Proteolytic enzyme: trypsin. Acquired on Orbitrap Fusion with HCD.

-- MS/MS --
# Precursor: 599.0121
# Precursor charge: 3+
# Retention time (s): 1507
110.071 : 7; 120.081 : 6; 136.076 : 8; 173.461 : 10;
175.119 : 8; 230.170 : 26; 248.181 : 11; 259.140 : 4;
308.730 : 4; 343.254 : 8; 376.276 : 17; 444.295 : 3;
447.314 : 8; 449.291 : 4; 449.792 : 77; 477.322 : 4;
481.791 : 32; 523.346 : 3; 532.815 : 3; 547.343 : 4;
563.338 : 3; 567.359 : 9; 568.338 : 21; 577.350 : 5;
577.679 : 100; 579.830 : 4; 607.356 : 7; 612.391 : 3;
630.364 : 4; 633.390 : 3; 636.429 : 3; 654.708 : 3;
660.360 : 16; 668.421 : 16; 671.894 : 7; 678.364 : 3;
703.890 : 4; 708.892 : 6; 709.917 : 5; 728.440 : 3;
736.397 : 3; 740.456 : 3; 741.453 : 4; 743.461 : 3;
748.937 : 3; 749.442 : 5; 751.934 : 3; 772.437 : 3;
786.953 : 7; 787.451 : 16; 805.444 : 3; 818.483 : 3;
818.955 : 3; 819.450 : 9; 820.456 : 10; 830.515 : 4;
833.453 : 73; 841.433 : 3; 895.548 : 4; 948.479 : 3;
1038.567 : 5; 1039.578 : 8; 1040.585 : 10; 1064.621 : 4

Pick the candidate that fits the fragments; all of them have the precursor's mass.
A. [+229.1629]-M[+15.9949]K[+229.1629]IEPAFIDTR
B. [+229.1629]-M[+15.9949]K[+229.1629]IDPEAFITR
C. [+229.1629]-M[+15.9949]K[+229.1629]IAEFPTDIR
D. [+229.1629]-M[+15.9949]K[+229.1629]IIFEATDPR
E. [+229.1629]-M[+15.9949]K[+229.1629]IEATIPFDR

B fits best.

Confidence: high, 99%
Peaks accounted for:
* 577.679 = prec-64^3
* 833.453 = y7
* 481.791 = b4^2
* 230.170 = intact tag
* 175.119 = y1
* 607.356 = y5
* 120.081 = Imm-F
* 709.917 = y10^2
* 703.890 = b8^2
* 259.140 = y2-17
* 830.515 = b3-17
* 630.364 = b7^2
* 736.397 = y6
* 948.479 = y8